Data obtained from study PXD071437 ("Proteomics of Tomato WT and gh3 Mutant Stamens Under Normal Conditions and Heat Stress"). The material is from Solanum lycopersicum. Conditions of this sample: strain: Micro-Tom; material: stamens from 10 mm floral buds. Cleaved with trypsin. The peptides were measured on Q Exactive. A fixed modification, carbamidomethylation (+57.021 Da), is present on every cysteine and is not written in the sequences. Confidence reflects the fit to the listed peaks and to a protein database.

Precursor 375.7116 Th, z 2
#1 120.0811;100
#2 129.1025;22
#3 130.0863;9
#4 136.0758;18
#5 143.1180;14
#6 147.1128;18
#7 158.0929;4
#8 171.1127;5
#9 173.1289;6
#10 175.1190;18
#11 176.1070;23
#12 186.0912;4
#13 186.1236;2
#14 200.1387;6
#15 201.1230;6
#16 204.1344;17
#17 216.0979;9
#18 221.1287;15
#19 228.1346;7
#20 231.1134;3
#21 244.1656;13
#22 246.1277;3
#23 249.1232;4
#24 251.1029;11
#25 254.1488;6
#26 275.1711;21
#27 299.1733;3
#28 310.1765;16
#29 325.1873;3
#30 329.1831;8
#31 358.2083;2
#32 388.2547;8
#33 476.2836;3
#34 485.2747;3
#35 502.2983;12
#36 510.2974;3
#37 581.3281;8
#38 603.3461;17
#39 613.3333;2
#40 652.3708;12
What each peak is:
120.0811  F immonium
129.1025  y1-H2O
275.1711  y3
147.1128  y1
603.3461  y6
204.1344  y2
221.1287  a2
502.2983  y5
216.0979  int. TN
130.0863  y1-NH3
329.1831  int. TNL
388.2547  y4
228.1346  int. NL
200.1387  int. NL-CO
249.1232  b2
299.1733  int. NLA
231.1134  b2-H2O
485.2747  y5-NH3
186.1236  y2-H2O
Proposed sequence: FTNLAGK [99%]
Mass error: +1.9 ppm
Intensity explained: 62%
Protein match: Cupin type-1 domain-containing protein (LOC101264181, A0A3Q7JQU3)
Residues: 309-315
Organism: Solanum lycopersicum
Precursor neutral mass: 749.409 Da
Stretches of unproven order: none